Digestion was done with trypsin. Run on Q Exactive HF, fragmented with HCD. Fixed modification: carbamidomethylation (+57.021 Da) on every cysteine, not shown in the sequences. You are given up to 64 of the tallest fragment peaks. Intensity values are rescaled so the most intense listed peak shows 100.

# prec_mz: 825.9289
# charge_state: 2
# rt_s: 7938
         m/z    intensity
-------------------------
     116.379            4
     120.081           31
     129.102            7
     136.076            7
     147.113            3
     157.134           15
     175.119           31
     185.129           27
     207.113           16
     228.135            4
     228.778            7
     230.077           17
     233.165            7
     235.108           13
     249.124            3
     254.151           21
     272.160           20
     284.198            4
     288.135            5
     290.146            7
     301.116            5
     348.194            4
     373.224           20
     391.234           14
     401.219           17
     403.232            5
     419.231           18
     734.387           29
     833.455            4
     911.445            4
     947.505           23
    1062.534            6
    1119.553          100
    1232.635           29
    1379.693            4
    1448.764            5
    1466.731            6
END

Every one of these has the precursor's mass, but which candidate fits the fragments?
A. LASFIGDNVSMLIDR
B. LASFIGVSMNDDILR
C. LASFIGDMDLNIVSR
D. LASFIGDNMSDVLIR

Result: A, LASFIGDNVSMLIDR. How many b and y ions does each candidate match? 14 for A, 9 for B, 10 for C and 11 for D.

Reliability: 99%
Explained peaks: y1 (175.12); y2 (290.15); y3 (403.23); y6 (734.39); y7 (833.46); y8 (947.51); y9 (1062.53); y10 (1119.55); y11 (1232.64); y12 (1379.69); y13 (1466.73); b2 (185.13); b3 (272.16); b4 (419.23); b3-H2O (254.15); b4-H2O (401.22); a2 (157.13); a4 (391.23); internal SF-CO (207.11); internal DN (230.08); internal SF (235.11); internal SFI (348.19); immonium F (120.08)